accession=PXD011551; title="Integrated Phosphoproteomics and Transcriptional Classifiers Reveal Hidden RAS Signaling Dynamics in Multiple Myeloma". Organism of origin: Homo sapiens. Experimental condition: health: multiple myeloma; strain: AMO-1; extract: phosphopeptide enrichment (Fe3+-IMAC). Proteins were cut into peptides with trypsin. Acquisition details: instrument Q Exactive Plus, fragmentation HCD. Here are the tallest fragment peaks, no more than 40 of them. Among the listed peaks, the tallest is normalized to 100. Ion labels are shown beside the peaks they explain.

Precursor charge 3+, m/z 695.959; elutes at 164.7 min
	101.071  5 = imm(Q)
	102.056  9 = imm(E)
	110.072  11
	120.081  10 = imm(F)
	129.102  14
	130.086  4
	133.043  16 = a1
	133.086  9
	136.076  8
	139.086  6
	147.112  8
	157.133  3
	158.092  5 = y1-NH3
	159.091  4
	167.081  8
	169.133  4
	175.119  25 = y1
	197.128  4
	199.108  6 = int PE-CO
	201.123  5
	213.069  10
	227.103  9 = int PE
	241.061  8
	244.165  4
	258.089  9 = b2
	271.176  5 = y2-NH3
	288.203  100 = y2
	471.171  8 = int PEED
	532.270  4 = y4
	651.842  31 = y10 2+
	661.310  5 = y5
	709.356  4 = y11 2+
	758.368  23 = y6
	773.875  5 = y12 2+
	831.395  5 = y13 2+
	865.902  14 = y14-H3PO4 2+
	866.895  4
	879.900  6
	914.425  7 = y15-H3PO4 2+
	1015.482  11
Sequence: C[+57.0215]PS[+79.9663]DEDFRQLPEEDLR - 99%
PTMs: carbamidomethylation on C1 and phosphorylation on S3
Molecular formula: C83H129N24O35PS
Bonds covered: 10 of 15
Protein: RNA-binding protein 12B (RBM12B, Q8IXT5)
Precursor neutral mass: 2084.855 Da